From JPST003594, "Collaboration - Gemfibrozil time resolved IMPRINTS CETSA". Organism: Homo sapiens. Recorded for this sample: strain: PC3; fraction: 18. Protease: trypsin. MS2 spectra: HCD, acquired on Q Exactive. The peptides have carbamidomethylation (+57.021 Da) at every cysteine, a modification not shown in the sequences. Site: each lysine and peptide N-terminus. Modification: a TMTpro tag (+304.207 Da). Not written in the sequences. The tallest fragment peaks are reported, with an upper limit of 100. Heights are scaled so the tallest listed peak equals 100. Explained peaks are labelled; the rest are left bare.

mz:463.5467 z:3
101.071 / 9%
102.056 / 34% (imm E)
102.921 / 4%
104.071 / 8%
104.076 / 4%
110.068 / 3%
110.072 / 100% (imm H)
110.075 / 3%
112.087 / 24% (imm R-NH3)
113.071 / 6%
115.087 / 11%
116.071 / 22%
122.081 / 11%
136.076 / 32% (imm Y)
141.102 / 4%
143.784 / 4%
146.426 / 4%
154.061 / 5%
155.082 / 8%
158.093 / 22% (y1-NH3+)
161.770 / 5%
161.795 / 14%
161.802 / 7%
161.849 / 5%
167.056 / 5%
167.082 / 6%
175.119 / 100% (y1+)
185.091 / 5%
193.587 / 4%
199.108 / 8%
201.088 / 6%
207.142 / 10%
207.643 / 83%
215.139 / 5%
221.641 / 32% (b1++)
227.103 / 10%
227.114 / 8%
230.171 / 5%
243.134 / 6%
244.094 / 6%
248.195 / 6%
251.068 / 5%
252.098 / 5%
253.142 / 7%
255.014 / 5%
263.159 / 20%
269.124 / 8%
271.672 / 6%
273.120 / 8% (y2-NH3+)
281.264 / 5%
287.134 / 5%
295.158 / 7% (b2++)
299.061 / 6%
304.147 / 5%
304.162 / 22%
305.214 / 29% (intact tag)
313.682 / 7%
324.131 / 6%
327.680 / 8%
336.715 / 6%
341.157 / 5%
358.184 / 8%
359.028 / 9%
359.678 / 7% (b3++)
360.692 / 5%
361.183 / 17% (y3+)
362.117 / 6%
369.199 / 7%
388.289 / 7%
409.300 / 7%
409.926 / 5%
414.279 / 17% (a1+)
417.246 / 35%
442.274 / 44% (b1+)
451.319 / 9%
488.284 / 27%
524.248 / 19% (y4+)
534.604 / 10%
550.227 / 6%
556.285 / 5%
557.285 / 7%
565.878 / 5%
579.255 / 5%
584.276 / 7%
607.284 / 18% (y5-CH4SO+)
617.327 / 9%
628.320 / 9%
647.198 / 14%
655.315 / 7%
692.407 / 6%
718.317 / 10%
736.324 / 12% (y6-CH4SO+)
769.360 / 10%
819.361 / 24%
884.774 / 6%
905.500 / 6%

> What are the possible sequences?
HM(+15.99)EM(+15.99)YADR
Reliability: 0.98

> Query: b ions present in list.
b1, b2 and b3.